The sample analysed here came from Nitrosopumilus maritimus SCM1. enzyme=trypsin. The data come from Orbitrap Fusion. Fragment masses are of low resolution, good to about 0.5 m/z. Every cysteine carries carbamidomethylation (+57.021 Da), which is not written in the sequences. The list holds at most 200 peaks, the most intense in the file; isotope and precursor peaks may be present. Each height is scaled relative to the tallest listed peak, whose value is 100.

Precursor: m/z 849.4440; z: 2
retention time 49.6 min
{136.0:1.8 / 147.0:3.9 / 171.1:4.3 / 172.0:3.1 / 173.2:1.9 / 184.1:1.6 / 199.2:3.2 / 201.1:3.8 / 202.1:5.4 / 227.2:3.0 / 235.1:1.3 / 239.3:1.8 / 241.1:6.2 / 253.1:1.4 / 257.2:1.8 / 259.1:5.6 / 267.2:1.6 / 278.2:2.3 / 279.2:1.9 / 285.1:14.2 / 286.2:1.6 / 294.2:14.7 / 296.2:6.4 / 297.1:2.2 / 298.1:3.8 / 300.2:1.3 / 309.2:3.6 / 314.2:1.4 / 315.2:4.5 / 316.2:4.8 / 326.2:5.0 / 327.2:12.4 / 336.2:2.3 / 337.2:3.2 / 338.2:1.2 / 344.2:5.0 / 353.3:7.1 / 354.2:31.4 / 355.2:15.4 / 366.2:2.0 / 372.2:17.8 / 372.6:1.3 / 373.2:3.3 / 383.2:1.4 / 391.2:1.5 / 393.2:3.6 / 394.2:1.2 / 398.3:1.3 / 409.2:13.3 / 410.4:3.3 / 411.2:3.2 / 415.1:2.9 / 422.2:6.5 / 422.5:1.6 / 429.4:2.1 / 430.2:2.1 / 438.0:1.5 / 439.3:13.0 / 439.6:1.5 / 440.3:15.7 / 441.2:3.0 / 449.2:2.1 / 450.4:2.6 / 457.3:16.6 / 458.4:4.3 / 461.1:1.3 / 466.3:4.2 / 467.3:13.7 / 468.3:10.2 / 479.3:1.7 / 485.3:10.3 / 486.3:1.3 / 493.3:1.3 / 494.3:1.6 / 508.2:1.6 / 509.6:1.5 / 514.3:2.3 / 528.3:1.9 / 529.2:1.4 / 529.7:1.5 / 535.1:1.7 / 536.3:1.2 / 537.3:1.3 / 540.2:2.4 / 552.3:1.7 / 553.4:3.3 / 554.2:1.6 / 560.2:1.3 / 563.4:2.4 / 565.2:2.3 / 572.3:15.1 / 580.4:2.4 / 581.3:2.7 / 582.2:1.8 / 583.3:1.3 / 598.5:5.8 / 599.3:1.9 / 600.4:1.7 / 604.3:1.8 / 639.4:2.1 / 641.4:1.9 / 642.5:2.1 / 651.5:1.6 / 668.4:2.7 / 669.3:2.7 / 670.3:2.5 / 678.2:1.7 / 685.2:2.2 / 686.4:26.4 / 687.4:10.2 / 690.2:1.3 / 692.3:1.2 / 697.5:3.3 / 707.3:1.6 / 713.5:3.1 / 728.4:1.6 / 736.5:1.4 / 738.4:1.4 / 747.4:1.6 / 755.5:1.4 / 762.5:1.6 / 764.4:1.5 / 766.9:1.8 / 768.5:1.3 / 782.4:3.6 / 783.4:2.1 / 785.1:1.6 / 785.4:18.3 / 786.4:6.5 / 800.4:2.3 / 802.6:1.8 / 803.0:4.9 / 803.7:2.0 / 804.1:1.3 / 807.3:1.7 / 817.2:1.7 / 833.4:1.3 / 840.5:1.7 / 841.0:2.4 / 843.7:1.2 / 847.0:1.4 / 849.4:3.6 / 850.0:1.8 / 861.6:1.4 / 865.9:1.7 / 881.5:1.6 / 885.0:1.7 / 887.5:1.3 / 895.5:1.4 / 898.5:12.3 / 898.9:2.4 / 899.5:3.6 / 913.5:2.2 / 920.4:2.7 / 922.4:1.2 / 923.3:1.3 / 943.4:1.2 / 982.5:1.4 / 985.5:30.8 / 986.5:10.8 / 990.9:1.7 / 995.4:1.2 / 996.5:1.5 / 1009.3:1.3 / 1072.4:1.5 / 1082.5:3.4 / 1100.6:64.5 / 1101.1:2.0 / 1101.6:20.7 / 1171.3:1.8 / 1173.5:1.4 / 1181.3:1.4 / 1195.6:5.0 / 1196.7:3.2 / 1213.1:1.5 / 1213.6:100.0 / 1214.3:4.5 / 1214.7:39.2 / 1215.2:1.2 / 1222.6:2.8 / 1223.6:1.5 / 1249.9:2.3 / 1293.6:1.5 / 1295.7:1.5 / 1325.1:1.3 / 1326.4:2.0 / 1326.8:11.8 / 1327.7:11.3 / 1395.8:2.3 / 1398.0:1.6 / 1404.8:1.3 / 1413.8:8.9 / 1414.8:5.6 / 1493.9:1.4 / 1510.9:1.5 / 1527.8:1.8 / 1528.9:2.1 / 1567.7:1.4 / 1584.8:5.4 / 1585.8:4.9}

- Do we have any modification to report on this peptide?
  No reportable modification.

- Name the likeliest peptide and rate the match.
  IGNSILDSLVNYDFK - confident

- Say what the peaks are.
  147.0 -> y1, 294.2 -> y2, 409.2 -> y3, 572.3 -> y4, 686.4 -> y5, 785.4 -> y6, 898.5 -> y7, 985.5 -> y8, 1100.6 -> y9, 1213.6 -> y10, 1326.8 -> y11, 1413.8 -> y12, 1584.8 -> y14, 171.1 -> b2, 285.1 -> b3, 372.2 -> b4, 485.3 -> b5, 598.5 -> b6, 713.5 -> b7, 800.4 -> b8, 913.5 -> b9, 668.4 -> y5-H2O, 1082.5 -> y9-H2O, 1195.6 -> y10-H2O, 1395.8 -> y12-H2O, 354.2 -> b4-H2O, 467.3 -> b5-H2O, 580.4 -> b6-H2O, 581.3 -> b6-NH3, 782.4 -> b8-H2O, 344.2 -> a4, 457.3 -> a5, 410.4 -> y3+i, 486.3 -> b5+i, 599.3 -> b6+i, 687.4 -> y5+i, 786.4 -> y6+i, 986.5 -> y8+i, 1327.7 -> y11+i, 1414.8 -> y12+i, 1585.8 -> y14+i

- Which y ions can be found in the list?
  y1, y2, y3, y4, y5, y6, y7, y8, y9, y10, y11, y12 and y14.